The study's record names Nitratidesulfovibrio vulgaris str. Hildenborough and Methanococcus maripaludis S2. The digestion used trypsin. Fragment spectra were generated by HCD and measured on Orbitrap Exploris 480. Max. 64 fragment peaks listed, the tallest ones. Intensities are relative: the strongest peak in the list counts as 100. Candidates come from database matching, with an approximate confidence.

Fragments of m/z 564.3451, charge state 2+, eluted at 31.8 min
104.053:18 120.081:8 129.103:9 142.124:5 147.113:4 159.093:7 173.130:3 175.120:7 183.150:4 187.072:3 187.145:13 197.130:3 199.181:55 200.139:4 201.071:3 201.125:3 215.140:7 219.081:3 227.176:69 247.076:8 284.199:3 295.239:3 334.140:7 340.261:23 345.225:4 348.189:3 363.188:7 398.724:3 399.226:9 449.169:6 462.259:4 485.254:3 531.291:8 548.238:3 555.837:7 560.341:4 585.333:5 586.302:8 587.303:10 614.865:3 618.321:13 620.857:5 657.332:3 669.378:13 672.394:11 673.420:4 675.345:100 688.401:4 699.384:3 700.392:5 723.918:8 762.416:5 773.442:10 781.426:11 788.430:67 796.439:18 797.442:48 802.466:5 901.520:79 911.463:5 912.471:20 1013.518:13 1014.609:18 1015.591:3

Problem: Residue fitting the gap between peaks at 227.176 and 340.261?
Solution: Difference 113.085, in line with leucine or isoleucine (L/I) (residue mass 113.084).

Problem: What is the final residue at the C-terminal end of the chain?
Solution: Arginine (R)

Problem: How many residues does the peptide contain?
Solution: A total of 11 residues.

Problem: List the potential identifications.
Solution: ILLLGSGELGR, probability 99%

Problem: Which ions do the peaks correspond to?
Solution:
175.120  y1
187.072  GE internal
199.181  a2
227.176  b2
284.199  LLG internal
340.261  b3
345.225  y3
531.291  y5
555.837  parent-NH3^2+
618.321  y6
657.332  y7-H2O
675.345  y7
788.430  y8
901.520  y9
Apparently also in the isolation window: ITDPLTFYR, charge 2, m/z 563.30; its peaks: b2 215.140, y3 485.254, y4 586.302, y5 699.384, y6 796.439, y7 911.463